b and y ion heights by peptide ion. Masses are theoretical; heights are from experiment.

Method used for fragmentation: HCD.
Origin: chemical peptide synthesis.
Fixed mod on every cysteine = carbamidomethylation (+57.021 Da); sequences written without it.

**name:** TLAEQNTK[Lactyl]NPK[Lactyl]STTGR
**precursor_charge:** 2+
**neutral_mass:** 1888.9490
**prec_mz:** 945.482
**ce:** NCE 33
# m/z	norm. int. %	label
175.119	17	y1+
215.139	31	b2+
232.140	9	y2+
286.176	21	b3+
333.188	13	y3+
415.219	12	b4+
434.236	20	y4+
521.268	31	y5+
657.320	5	b6+
721.384	6	y6+
818.437	100	y7+
932.480	71	y8+
1132.596	36	y9+
1233.643	32	y10+
1347.686	43	y11+
1475.745	14	y12+
1604.787	8	y13+
1675.825	11	y14+

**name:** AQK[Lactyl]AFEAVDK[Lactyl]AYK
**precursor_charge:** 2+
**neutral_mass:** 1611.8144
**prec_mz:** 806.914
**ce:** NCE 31
# m/z	norm. int. %	label
147.113	14	y1+
200.103	47	b2+
310.176	17	y2+
381.213	20	y3+
400.219	100	b3+
459.240	1	b8++
471.256	25	b4+
571.790	1	y9++
581.329	29	y4+
616.812	1	b10++
618.325	4	b5+
696.356	31	y5+
707.367	2	y11++
747.367	3	b6+
771.396	1	y12++
795.425	19	y6+
818.404	1	b7+
866.462	42	y7+
917.473	1	b8+
995.504	39	y8+
1032.500	1	b9+
1142.573	73	y9+
1213.610	64	y10+
1413.726	24	y11+
1466.716	1	b12+

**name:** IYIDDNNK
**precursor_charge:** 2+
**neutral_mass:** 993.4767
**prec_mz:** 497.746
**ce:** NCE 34
# m/z	norm. int. %	label
147.113	28	y1+
261.156	17	y2+
277.155	29	b2+
375.199	22	y3+
490.226	32	y4+
605.253	49	y5+
718.337	100	y6+
734.336	15	b6+
881.400	47	y7+